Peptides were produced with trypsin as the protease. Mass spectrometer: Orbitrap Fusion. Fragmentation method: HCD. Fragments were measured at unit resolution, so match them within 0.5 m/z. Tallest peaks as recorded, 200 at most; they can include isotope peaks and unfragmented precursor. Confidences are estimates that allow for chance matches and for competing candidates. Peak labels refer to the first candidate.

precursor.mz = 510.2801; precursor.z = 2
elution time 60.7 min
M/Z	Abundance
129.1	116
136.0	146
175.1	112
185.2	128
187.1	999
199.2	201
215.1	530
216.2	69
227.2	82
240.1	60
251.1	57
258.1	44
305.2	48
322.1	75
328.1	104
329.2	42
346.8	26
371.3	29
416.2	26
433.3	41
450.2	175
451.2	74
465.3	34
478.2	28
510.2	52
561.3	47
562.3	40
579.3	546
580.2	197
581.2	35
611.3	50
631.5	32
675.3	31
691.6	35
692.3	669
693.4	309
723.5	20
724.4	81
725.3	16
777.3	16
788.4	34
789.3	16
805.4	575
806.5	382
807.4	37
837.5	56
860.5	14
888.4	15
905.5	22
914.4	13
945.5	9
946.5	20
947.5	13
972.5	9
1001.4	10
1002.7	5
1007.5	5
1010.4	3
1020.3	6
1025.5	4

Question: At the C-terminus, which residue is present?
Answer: Arginine, symbol R.

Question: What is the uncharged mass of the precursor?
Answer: That works out to 1018.546 Da: (m/z − 1.00728) × 2.

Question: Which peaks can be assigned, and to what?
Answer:
175.1,y1+
187.1,a2+
215.1,b2+
305.2,y2-NH3+
322.1,y2+
328.1,b3+
346.8,y5++
433.3,y3-NH3+
450.2,y3+
561.3,y4-H2O+
579.3,y4+
580.2,y4+ M+1
675.3,y5-NH3+
692.3,y5+
693.4,y5+ M+1
788.4,y6-NH3+
789.3,y6-NH3+ M+1
805.4,y6+
806.5,y6+ M+1

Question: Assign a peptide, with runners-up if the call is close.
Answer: DVLLEQFR, probability 99%